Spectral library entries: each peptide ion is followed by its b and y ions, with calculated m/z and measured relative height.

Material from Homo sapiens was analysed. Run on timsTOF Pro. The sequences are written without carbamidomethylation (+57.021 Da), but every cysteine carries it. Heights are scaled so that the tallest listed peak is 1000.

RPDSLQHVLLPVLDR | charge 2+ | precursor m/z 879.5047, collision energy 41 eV
    254.16 / 1000 b2
    599.35 / 701 y5
    825.52 / 512 y7
    924.59 / 512 y8
    1061.65 / 480 y9

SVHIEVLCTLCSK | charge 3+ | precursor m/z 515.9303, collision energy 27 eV
    437.25 / 356 b4
    507.26 / 1000 y4
    566.29 / 765 b5
    608.31 / 496 y5
    665.36 / 661 b6
    700.34 / 800 b12++
    768.34 / 870 y6
    778.45 / 600 b7

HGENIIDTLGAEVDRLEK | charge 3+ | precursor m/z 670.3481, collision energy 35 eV
    324.13 / 803 b3
    390.19 / 702 b7++
    438.17 / 569 b4
    440.71 / 596 b8++
    480.26 / 724 y8++
    508.77 / 649 y9++
    545.34 / 394 y4
    551.26 / 846 b5
    565.31 / 590 y10++
    615.84 / 207 y11++
    660.37 / 585 y5
    664.34 / 596 b6
    673.35 / 463 y12++
    729.89 / 585 y13++
    759.44 / 585 y6
    779.37 / 612 b7
    810.90 / 1000 b15++
    867.44 / 612 b16++
    880.42 / 925 b8
    888.48 / 489 y7
    936.49 / 452 y17++
    959.52 / 761 y8
    993.50 / 851 b9
    1016.54 / 724 y9
    1050.52 / 436 b10
    1121.56 / 309 b11
    1129.62 / 207 y10
    1345.70 / 207 y12

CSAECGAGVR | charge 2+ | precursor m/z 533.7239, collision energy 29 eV
    274.19 / 667 y2
    319.11 / 1000 b3
    331.21 / 219 y3
    448.15 / 562 b4
    459.27 / 930 y5
    619.30 / 763 y6
    748.34 / 307 y7
    819.38 / 579 y8
    906.41 / 333 y9

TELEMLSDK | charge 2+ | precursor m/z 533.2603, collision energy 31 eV
    262.14 / 552 y2
    349.17 / 586 y3
    462.26 / 250 y4
    473.22 / 604 b4
    593.30 / 892 y5
    604.26 / 651 b5
    722.34 / 936 y6
    835.42 / 1000 y7
    964.47 / 306 y8

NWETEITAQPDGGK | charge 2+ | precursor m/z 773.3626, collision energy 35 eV
    261.16 / 277 y3
    301.13 / 300 b2
    376.18 / 439 y4
    430.17 / 917 b3
    473.24 / 320 y5
    531.22 / 482 b4
    601.29 / 308 y6
    660.26 / 245 b5
    672.33 / 383 y7
    773.35 / 237 b6
    773.38 / 1000 y8
    886.46 / 708 y9
    945.43 / 221 b8
    1015.51 / 229 y10
    1073.49 / 154 b9
    1116.55 / 245 y11
    1245.60 / 372 y12

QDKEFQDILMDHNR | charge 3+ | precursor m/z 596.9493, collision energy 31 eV
    289.16 / 568 y2
    426.22 / 577 y3
    541.25 / 454 y4
    624.80 / 546 b10++
    672.29 / 1000 y5
    709.33 / 751 y11++
    785.37 / 419 y6
    891.38 / 402 b7
    898.46 / 524 y7

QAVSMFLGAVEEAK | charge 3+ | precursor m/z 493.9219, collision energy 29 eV
    200.10 / 929 b2
    347.19 / 563 y3
    386.20 / 929 b4
    476.24 / 786 y4
    482.26 / 444 y9++
    517.24 / 1000 b5
    575.30 / 500 y5
    703.36 / 357 y7
    816.45 / 397 y8

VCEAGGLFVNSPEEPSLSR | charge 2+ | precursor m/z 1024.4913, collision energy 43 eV
    389.15 / 284 b3
    460.19 / 291 b4
    462.27 / 188 y4
    517.21 / 341 b5
    559.32 / 1000 y5
    574.23 / 322 b6
    687.31 / 690 b7
    688.36 / 247 y6
    817.41 / 159 y7
    834.38 / 488 b8
    914.46 / 300 y8
    933.45 / 913 b9
    1001.49 / 269 y9
    1047.49 / 325 b10
    1115.53 / 841 y10
    1134.52 / 178 b11
    1214.60 / 812 y11
    1231.58 / 91 b12
    1360.62 / 222 b13
    1361.67 / 241 y12
    1489.66 / 84 b14
    1531.78 / 97 y14
    1588.80 / 84 y15

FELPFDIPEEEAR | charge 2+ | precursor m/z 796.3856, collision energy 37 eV
    277.12 / 1000 b2
    375.20 / 398 y3
    390.20 / 537 b3
    504.24 / 943 y4
    633.28 / 488 y5
    730.34 / 967 y6
    749.35 / 285 b6
    843.42 / 918 y7
    862.43 / 634 b7
    958.45 / 350 y8
    959.49 / 797 b8
    1088.53 / 667 b9
    1105.52 / 228 y9
    1202.57 / 846 y10
    1444.70 / 447 y12

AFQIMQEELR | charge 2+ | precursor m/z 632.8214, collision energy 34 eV
    347.17 / 261 b3
    546.29 / 404 y4
    674.35 / 345 y5
    805.39 / 1000 y6
    918.47 / 471 y7
    1046.53 / 148 y8

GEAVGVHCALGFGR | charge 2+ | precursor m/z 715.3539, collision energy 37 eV
    258.11 / 797 b3
    414.20 / 574 b5
    620.35 / 662 y6
    780.38 / 122 y7
    810.36 / 419 b8
    917.44 / 1000 y8
    1073.53 / 683 y10

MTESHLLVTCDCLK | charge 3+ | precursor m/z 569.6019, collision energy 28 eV
    260.20 / 522 y2
    420.23 / 618 y3
    535.25 / 566 y4
    586.23 / 941 b5
    695.29 / 743 y5
    699.31 / 632 b6
    737.86 / 654 y12++
    788.38 / 684 y13++
    796.33 / 1000 y6
    812.40 / 478 b7
    895.40 / 360 y7
    911.47 / 456 b8
    1008.49 / 500 y8
    1121.57 / 448 y9
    1258.63 / 507 y10

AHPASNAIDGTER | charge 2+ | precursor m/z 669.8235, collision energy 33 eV
    209.10 / 476 b2
    377.19 / 160 b4
    462.23 / 284 y4
    464.23 / 305 b5
    577.26 / 302 y5
    690.34 / 415 y6
    761.38 / 146 y7
    762.39 / 164 b8
    875.42 / 251 y8
    962.45 / 378 y9
    1033.49 / 294 y10
    1130.54 / 1000 y11